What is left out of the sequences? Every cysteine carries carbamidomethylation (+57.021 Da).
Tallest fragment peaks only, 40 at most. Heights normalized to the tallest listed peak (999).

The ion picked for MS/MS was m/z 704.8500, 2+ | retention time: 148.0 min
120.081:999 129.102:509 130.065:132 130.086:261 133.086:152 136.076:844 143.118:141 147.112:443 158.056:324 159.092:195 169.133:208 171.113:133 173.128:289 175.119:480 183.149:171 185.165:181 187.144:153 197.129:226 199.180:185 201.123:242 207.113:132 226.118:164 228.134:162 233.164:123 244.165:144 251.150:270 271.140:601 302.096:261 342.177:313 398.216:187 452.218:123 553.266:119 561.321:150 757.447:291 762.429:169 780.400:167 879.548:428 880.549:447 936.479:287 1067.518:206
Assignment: [Carbamyl]-NLAMGVNLTSMSK (confidence 99%)
Mods: carbamylation on the N-terminus
Formula: C57H101N17O20S2
Calculated mass: 1407.6850 Da
Precursor error: +0.3 ppm
Cleavages seen: 8 of 12
Taxon: Homo sapiens
Observed mass: 1407.685 Da
Ion assignments: y1-H2O+ = 129.102; y1-NH3+ = 130.086; y1+ = 147.112; b1+ = 158.056; b2+ = 271.140; b3+ = 342.177; y4+ = 452.218; y5+ = 553.266; y7+ = 780.400; y9+ = 936.479; y10+ = 1067.518

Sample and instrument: Origin (species): Homo sapiens. Sample conditions: run type: fraction series; strain: HEK293; material: cells; dose: 250 µg peptide; fraction: 06. Peptides were generated by digestion with trypsin. Peptide fragmentation: HCD.